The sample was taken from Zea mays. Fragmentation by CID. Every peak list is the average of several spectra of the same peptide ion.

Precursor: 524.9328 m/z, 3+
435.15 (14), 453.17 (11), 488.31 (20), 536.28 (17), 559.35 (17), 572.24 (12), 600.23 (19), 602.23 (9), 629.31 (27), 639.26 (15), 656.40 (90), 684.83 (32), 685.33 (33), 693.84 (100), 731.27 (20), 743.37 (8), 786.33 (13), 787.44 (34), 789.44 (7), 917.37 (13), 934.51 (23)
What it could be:
1. SVEGEHFMPASLLR, very strong
PTMs: none; Molecular formula: C69H109N19O21S; Calculated monoisotopic mass: 1571.7766 Da; Intensity explained: 85%; Stretches of unproven order: G4-E5, S11-R14
Peak identities: 453.17 int EGEH, 488.31 y4, 536.28 y9++, 559.35 y5, 629.31 y11++, 639.26 b6, 656.40 y6, 684.83 y12-H2O++, 685.33 y12-H2O++ iso1, 693.84 y12++, 743.37 y13++, 786.33 b7, 787.44 y7, 917.37 b8, 934.51 y8